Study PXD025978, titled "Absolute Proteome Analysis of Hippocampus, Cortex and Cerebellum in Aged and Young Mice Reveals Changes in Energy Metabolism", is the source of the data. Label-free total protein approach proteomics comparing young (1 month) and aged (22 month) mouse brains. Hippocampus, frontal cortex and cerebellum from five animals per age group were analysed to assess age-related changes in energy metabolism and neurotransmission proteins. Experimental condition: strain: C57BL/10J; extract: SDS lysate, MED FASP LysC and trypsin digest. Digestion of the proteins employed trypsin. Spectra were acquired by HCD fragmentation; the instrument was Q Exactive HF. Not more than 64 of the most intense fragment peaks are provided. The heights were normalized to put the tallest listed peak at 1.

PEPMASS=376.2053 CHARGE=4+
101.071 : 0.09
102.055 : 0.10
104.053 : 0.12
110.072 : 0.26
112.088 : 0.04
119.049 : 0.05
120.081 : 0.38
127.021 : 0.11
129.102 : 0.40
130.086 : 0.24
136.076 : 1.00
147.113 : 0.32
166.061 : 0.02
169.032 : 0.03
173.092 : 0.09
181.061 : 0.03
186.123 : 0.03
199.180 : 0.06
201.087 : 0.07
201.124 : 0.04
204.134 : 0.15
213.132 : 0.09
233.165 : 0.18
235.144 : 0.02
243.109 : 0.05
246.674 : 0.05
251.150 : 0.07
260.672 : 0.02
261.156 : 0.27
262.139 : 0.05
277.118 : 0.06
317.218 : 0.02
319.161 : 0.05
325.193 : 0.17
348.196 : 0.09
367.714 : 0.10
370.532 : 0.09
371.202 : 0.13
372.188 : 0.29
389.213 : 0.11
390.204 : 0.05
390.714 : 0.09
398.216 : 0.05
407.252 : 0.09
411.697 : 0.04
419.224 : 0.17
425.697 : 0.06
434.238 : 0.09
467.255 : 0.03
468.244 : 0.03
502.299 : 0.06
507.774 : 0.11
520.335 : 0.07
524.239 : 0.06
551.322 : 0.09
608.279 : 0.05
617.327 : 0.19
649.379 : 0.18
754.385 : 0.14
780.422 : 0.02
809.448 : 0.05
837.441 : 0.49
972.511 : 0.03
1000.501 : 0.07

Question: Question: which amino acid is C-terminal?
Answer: K, that is, lysine.

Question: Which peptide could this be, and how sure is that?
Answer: RHLIEMGYLQGGK
Conf.: 99%

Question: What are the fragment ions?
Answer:
101.071  Imm-Q
102.055  Imm-E
104.053  Imm-M
110.072  Imm-H
112.088  Imm-R-NH3
129.102  y1-H2O
130.086  y1-NH3
136.076  Imm-Y
147.113  y1
186.123  y2-H2O
204.134  y2
243.109  QGG internal
251.150  HL internal
260.672  b4^2
261.156  y3
325.193  b5^2
371.202  y4-H2O
372.188  y4-NH3
389.213  y4
390.714  b6^2
407.252  b3
419.224  b7^2
502.299  y5
520.335  b4
649.379  b5
780.422  b6
809.448  a7
837.441  b7
972.511  a8
1000.501  b8

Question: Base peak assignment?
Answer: m/z 136.076, ion Imm-Y, the immonium ion of tyrosine.

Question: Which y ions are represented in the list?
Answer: y1, y2, y3, y4 and y5.

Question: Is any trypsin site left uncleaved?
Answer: Yes, 1; the enzyme did not cut after R1.

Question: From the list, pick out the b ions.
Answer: b3, b4, b5, b6, b7 and b8.